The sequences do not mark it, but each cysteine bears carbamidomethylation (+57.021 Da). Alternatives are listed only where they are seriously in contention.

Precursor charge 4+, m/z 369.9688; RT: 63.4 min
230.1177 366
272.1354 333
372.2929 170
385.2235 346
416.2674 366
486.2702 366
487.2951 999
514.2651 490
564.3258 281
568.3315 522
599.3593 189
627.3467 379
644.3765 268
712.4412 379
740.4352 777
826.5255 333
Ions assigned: 487.30 (y5); 740.44 (b6); 568.33 (y10++); 514.27 (internal IDRE); 627.35 (b5); 416.27 (y4); 272.14 (internal DR)
Call: LIDREILHALAGR, 90%
Chemical formula: C65H113N21O18; Monoisotopic mass: 1475.8572 Da; Matched intensity: 59%; Bonds covered: 5 of 12; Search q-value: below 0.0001; Protein: Polyphosphate kinase (ppk, A0A1M5IBI1); Taxon: Flavobacterium johnsoniae; Neutral mass: 1475.846 Da; Order taken from the database: L1-D3, R4-E5, L7-H8, L10-R13

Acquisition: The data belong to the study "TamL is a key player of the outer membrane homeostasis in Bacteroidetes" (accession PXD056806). Sample origin: Flavobacterium johnsoniae. Peptides were produced with trypsin as the protease. Instrument used: timsTOF Pro.